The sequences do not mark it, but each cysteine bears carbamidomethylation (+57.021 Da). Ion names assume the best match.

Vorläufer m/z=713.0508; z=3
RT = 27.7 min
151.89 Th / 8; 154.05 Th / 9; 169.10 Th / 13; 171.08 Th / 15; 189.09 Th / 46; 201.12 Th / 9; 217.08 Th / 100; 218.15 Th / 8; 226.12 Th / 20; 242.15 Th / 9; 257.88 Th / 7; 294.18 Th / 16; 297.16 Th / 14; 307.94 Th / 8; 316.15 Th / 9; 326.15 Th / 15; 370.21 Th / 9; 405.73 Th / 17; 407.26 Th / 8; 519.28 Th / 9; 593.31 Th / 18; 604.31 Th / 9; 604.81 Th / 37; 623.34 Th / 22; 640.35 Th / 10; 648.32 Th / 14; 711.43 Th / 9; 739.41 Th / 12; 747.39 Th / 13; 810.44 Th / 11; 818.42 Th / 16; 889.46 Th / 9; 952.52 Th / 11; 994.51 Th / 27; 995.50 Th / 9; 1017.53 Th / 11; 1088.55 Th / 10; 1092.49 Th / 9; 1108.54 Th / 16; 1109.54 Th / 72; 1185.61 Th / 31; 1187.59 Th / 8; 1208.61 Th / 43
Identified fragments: 201.12 is y2-NH3 | 218.15 is y2 | 226.12 is internal-PAG | 242.15 is b2 | 297.16 is internal-APAG | 316.15 is y6-NH3++ | 519.28 is y5 | 593.31 is y13++ | 640.35 is b7 | 648.32 is y6 | 739.41 is b8 | 747.39 is y7 | 810.44 is b9 | 818.42 is y8 | 889.46 is y9 | 952.52 is b11 | 1017.53 is y11 | 1088.55 is y12 | 1185.61 is y13
Interpretation: LQNIGGGVAAAPAGAAAVETAEAK
Posterior probability: 0.99
Precursor mass error: +6.1 ppm
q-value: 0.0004
Neutral mass: 2136.131 Da
Residues whose order the peaks leave open: L1-Q2, N3-G7, G14-A15, T20-E22, A23-K24

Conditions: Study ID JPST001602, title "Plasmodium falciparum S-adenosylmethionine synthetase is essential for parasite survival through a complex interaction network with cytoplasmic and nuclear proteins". Conditions of this sample: organism: Plasmodium falciparum; strain: NF54; extract: streptavidin pull-down of biotinylated proteins; method: nanoLC-MS/MS Orbitrap Exploris 480 DDA positive mode. For digestion, trypsin was used. Fragmentation mode: HCD.